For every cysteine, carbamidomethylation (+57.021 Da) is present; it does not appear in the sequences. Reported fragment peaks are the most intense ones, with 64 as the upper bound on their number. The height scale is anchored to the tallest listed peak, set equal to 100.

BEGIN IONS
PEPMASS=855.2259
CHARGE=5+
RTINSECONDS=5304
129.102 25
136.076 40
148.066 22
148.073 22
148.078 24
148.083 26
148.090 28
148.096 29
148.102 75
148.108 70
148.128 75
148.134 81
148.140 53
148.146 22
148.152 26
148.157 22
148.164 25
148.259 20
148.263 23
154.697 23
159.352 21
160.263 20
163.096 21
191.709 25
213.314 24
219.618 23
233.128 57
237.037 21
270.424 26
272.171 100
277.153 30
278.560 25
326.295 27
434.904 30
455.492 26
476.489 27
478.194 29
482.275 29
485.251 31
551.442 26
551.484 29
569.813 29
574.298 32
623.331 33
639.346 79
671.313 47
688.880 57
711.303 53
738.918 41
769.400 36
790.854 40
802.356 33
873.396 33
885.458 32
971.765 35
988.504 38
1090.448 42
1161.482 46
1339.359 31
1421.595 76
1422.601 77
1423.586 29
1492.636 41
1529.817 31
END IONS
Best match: KLEEHGALANTIVVVATASESAALQYLAPYAGCAMGEYFR (confidence 90%)
Modified residues: only the fixed ones | Molecular formula: C190H295N49O59S2 | Calculated mass: 4271.1031 Da | Bonds covered: 10 of 39 | Taxon: Escherichia coli | Observed mass: 4271.093 Da | Residues whose order the peaks leave open: K1-I12, V14-L27, P29-Y30, G32-C33, G36-E37, Y38-R40
Annotated peaks: 485.251 [y(3)] | 671.313 [y(5)] | 802.356 [y(6)] | 873.396 [y(7)] | 1090.448 [y(9)] | 1161.482 [y(10)] | 1421.595 [y(12)] | 711.303 [y(12)^2] | 1492.636 [y(13)] | 639.346 [b(12)^2] | 688.880 [b(13)^2] | 136.076 [imm. Y] | 1422.601 [y(12)+i]

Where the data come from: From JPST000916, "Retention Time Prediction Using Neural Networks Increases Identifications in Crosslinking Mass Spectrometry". Source organism: Escherichia coli. Sample conditions: material: Fanconi anaemia monoubiquitin ligase complex; extract: SCX fractionation; fraction: SCX 25 to 28. The digestion used trypsin. Spectra from Q Exactive.